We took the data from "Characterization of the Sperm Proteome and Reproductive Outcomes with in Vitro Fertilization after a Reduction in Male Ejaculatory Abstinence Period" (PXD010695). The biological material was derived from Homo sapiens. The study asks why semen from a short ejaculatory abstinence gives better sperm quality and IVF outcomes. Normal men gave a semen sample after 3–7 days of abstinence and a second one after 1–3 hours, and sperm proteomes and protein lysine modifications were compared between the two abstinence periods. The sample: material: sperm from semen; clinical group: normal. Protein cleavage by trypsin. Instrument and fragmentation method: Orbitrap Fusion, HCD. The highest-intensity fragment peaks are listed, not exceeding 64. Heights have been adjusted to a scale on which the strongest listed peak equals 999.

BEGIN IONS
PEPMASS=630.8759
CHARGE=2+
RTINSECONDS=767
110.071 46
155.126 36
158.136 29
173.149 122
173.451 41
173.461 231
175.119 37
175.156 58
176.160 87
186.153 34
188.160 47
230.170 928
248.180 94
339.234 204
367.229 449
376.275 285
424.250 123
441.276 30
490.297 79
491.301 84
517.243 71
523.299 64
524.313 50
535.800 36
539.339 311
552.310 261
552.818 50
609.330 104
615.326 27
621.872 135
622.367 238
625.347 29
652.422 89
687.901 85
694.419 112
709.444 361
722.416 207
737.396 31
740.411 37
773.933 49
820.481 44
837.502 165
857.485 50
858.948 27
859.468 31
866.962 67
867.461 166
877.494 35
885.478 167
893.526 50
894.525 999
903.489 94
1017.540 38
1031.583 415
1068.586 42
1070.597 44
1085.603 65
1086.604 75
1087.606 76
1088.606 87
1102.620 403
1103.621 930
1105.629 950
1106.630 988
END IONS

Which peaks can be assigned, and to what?
376.275 is y1, 539.339 is y2, 652.422 is y3, 709.444 is y4, 837.502 is y5, 894.525 is y6, 367.229 is b1, 424.250 is b2, 552.310 is b3, 609.330 is b4, 722.416 is b5, 885.478 is b6, 820.481 is y5-NH3, 877.494 is y6-NH3, 867.461 is b6-H2O, 339.234 is a1, 524.313 is a3, 694.419 is a5, 857.485 is a6, 621.872 is prec-H2O++, 622.367 is prec-NH3++, 110.071 is imm(H), 230.170 is tag ion

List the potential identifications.
(tmt)-HGQGIYK(tmt)
Confidence in the match: almost certain

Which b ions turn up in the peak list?
b1, b2, b3, b4, b5 and b6.